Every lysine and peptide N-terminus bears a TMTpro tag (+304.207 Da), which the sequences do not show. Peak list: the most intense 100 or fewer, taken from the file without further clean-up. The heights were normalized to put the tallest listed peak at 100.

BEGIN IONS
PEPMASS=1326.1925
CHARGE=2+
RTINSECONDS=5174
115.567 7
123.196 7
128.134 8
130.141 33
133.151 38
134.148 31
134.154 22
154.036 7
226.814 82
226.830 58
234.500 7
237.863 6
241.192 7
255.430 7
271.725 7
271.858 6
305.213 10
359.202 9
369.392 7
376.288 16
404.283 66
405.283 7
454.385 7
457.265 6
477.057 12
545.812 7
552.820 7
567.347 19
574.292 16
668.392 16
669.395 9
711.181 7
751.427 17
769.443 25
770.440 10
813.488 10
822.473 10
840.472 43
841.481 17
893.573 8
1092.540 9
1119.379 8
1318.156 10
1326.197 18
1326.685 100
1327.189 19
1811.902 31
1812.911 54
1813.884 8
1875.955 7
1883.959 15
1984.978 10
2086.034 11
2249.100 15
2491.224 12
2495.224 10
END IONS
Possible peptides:
* VYTTAPALQFYSGNFLGGTPSR	0.90
PTMs: only the fixed ones
Chemical formula: C116[13C]7H184N28[15N]2O35
Precursor mass error: -0.4 ppm
Bonds covered: 8 of 21
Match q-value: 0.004
Precursor neutral mass: 2650.370 Da
Order taken from the database: P6-Y11, S12-L16, G17-T19, P20-R22
Annotated peaks:
* 359.202 = y3
* 574.292 = y6
* 1092.540 = y11
* 1811.902 = y17
* 404.283 = b1
* 567.347 = b2
* 668.392 = b3
* 769.443 = b4
* 840.472 = b5
* 751.427 = b4-H2O
* 822.473 = b5-H2O
* 376.288 = a1
* 1326.197 = p++
* 305.213 = cleaved tag
* 128.134 = reporter ion
* 130.141 = reporter ion
* 133.151 = reporter ion
* 134.148 = reporter ion
* 134.154 = reporter ion
* 405.283 = b1 iso1
* 669.395 = b3 iso1
* 770.440 = b4 iso1
* 841.481 = b5 iso1
* 1812.911 = y17 iso1

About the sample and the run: Protein digestion was performed with trypsin. The instrument used was Orbitrap Fusion Lumos.